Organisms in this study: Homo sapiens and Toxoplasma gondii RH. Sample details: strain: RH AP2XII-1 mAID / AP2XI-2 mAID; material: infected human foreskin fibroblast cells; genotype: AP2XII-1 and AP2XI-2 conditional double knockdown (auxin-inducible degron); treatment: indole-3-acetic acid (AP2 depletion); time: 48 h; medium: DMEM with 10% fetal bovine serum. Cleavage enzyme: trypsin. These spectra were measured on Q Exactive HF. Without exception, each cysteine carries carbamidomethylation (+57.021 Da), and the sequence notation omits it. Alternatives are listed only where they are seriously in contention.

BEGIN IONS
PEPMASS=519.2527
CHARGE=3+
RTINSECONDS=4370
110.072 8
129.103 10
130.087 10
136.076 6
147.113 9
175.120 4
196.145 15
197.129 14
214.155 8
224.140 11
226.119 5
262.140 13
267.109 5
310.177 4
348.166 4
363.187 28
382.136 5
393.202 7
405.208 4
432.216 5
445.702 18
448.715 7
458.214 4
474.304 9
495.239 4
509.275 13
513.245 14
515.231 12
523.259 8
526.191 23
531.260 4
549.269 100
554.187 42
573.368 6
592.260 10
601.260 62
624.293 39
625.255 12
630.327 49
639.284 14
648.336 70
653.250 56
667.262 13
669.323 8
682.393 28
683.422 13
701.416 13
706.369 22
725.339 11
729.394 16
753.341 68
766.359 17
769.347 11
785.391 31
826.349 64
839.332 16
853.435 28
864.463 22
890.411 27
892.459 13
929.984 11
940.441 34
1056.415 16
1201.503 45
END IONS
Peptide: QLIGDDEHVWTDK (99%)
Mods: none
Monoisotopic mass: 1554.7314 Da
Share of listed intensity explained: 55%
Precursor neutral mass: 1554.736 Da
Residues the ladder does not order: Q1-I3, G4-D5, D6-E7
Marked peaks: 147.113 (y1) | 262.140 (y2) | 363.187 (y3) | 549.269 (y4) | 648.336 (y5) | 785.391 (y6) | 393.202 (y6^2) | 515.231 (y8^2) | 1201.503 (y10) | 601.260 (y10^2) | 129.103 (y1-H2O) | 130.087 (y1-NH3) | 531.260 (y4-H2O) | 630.327 (y5-H2O) | 448.715 (y7-H2O^2) | 592.260 (y10-H2O^2) | 224.140 (b2-H2O) | 509.275 (b5-H2O) | 624.293 (b6-H2O) | 753.341 (b7-H2O) | 890.411 (b8-H2O) | 445.702 (b8-H2O^2) | 495.239 (b9-H2O^2) | 639.284 (b11-NH3^2) | 214.155 (a2) | 513.245 (precursor-H2O^3) | 267.109 (int EH) | 382.136 (int DEH) | 110.072 (imm H)